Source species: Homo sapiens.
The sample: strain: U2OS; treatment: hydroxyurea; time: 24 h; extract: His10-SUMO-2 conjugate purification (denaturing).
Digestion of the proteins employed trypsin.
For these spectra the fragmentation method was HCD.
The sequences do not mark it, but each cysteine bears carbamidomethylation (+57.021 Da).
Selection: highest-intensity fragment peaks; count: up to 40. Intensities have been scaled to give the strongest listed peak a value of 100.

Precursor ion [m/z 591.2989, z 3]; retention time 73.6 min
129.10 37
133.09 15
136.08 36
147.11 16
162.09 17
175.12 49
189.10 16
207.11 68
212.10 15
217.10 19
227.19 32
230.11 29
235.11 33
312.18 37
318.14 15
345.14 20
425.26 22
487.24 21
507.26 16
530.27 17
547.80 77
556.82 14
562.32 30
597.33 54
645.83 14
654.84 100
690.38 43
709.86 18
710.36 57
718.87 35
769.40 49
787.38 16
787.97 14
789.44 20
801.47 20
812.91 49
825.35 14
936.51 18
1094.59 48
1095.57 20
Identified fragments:
y1 +R: 175.12
y2 +H: 312.18
y3 +I: 425.26
y4 +H: 562.32
y5 +Q: 690.38
y6 +V: 789.44
y7 +F: 936.51
y9 +GT: 1094.59
y9^2: 547.80
y10^2 +V: 597.33
y11^2 +D: 654.84
y12^2 +Q: 718.87
y13^2 +T: 769.40
y14^2 +S: 812.91
b2 +FS: 235.11
y11-H2O^2: 645.83
y12-H2O^2: 709.86
y12-NH3^2: 710.36
b2-H2O: 217.10
b3-H2O: 318.14
a2: 207.11
internal TQ-H2O: 212.10
internal TQ: 230.11
internal TQD: 345.14
Likeliest peptide: FSTQDVGTFVQHIHR - 0.99
Intensity explained: 74%
Protein match: Zinc finger protein 518A (ZNF518A, Q6AHZ1)
Protein positions: 214-228
Neutral mass: 1770.875 Da